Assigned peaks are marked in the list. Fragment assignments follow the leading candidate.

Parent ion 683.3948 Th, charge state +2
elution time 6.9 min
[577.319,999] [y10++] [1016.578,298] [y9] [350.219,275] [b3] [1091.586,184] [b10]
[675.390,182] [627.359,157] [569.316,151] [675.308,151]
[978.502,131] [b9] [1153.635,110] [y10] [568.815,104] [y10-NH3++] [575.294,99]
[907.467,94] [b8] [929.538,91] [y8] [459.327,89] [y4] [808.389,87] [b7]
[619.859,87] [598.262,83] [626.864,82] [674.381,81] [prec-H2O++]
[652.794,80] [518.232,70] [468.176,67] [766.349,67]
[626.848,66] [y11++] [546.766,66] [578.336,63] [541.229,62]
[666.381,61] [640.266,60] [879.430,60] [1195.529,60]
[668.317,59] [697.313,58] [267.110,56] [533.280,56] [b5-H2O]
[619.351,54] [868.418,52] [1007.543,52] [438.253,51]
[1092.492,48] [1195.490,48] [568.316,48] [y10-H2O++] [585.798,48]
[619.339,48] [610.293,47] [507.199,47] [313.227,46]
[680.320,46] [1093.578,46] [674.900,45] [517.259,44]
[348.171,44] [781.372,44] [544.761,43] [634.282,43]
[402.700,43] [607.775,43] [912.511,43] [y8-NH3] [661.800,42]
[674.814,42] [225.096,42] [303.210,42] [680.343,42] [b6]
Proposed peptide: IVHSNEQVAIKK
Assignment confidence: 50%
Close rivals: LVHSNEQVAIKK, probability 50%
Leucine and isoleucine cannot be told apart here.
Observed mass: 1364.775 Da

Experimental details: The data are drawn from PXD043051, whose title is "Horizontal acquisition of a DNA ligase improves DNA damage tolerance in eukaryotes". Material from Adineta vaga was analysed. Recorded for this sample: material: whole animal soluble protein extract. Peptides were generated by digestion with trypsin. Which instrument? timsTOF Pro.